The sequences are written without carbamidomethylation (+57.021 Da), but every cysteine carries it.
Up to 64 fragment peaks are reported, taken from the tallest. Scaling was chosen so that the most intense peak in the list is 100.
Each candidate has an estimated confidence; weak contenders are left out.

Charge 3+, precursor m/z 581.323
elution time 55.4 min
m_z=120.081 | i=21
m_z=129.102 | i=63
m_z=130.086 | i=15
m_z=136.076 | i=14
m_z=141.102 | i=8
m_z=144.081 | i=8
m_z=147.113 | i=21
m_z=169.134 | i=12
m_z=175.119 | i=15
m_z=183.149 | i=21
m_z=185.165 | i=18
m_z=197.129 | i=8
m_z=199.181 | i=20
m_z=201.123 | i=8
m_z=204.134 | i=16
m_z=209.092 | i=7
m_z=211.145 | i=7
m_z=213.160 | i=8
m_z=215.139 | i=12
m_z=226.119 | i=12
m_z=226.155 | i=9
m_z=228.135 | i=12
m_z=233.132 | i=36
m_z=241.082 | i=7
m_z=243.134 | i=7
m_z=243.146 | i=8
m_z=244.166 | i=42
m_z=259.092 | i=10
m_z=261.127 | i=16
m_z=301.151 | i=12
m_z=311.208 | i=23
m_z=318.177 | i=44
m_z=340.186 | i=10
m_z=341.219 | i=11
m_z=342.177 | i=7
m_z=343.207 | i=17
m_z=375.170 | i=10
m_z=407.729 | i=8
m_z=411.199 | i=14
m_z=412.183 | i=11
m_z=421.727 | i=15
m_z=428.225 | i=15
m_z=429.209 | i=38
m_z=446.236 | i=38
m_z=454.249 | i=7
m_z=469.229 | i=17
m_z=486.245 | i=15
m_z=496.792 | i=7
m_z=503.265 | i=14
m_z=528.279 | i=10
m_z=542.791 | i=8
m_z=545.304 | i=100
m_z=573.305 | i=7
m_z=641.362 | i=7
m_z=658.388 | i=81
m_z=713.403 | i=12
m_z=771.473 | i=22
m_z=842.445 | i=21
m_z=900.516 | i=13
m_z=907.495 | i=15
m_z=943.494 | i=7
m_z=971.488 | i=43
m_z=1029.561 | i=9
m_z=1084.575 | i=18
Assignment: M[Oxidation]LNKPIEEIIVQNGK, probability 99%
Calculated mass: 1740.9444 Da
Backbone bonds with an ion: 12 of 14
Protein match: Rab GDP dissociation inhibitor beta (GDI2, P50395)
Residues: 250-264
Neutral mass: 1740.947 Da
Residues the ladder does not order: M1-L2, P5-I6
Fragment ions: {"y1-H2O": 129.10, "y1-NH3": 130.09, "y1": 147.11, "internal PI-CO": 183.15, "internal IV-CO": 185.17, "b2-CH4SO": 197.13, "y2": 204.13, "internal PI": 211.15, "internal IV": 213.16, "internal KP": 226.16, "internal LN": 228.14, "a2": 233.13, "internal EE-H2O": 241.08, "b4-H2O++": 243.13, "internal NK": 243.15, "internal EE": 259.09, "b2": 261.13, "y3-NH3": 301.15, "y3": 318.18, "internal PIE": 340.19, "internal IVQ": 341.22, "internal VQN": 342.18, "b3": 375.17, "b7++": 421.73, "y4-H2O": 428.23, "y4-NH3": 429.21, "y4": 446.24, "internal PIEE": 469.23, "b8++": 486.25, "b4": 503.27, "y5-NH3": 528.28, "b9++": 542.79, "y5": 545.30, "y6-NH3": 641.36, "y6": 658.39, "b6": 713.40, "y7": 771.47, "b7": 842.45, "y8": 900.52, "b8-CH4SO": 907.50, "a8": 943.49, "b8": 971.49, "y9": 1029.56, "b9": 1084.58}

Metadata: Sample: Homo sapiens. MS2 fragmentation method: HCD.